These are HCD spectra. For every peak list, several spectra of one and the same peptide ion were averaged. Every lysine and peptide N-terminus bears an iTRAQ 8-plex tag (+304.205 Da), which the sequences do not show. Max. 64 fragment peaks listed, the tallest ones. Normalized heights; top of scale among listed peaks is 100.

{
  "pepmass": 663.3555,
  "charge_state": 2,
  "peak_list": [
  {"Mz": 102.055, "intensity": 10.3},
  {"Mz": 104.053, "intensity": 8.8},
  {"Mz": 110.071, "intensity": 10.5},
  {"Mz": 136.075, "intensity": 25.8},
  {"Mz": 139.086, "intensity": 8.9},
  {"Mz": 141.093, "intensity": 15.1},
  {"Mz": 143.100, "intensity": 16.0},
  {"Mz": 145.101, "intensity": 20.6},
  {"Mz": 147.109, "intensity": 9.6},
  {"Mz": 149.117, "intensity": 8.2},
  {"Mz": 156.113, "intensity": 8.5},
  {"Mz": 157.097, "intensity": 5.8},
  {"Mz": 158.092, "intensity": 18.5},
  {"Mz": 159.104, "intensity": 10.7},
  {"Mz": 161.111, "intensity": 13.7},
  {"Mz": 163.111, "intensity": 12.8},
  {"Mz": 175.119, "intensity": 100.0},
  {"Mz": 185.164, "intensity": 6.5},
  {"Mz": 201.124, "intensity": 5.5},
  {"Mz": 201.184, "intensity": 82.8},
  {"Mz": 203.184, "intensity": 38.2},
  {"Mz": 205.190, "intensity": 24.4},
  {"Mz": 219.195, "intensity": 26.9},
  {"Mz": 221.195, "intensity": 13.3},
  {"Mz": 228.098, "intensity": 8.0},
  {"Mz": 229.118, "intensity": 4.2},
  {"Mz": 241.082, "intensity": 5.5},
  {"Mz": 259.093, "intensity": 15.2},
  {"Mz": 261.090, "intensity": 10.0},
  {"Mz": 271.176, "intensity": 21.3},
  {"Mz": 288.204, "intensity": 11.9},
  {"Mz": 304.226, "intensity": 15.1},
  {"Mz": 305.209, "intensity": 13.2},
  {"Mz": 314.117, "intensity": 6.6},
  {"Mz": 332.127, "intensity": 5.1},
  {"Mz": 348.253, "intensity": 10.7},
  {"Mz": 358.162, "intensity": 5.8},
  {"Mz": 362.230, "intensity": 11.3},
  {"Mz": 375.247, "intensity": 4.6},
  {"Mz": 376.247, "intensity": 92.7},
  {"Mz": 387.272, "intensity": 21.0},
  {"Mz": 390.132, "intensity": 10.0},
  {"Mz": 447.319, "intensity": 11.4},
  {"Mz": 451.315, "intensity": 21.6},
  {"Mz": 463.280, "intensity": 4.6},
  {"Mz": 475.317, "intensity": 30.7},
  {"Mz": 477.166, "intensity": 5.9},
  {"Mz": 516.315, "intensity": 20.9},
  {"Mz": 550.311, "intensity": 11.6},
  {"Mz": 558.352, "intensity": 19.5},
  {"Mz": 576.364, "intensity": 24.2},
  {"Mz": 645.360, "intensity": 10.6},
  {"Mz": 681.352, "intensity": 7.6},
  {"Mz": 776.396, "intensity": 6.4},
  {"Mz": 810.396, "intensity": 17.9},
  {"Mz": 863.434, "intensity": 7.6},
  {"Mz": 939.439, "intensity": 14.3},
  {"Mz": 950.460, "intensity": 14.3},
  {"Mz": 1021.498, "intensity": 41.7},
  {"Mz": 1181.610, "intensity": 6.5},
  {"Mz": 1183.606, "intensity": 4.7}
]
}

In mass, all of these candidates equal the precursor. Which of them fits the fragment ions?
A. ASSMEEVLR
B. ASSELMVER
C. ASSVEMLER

Option A: ASSMEEVLR. Matched b and y ions by option: 14 for A, 7 for B and 7 for C.

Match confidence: high
Marked peaks: y1 (175.12); y2 (288.20); y3 (387.27); y4 (516.32); y5 (645.36); y6 (776.40); y7 (863.43); y8 (950.46); b1 (376.25); b2 (463.28); b3 (550.31); b4 (681.35); b5 (810.40); b6 (939.44); y1-NH3 (158.09); y2-NH3 (271.18); a1 (348.25); EEV internal (358.16); MEE internal (390.13); SMEE internal (477.17); imm(E) (102.06); imm(M) (104.05); intact tag (305.21)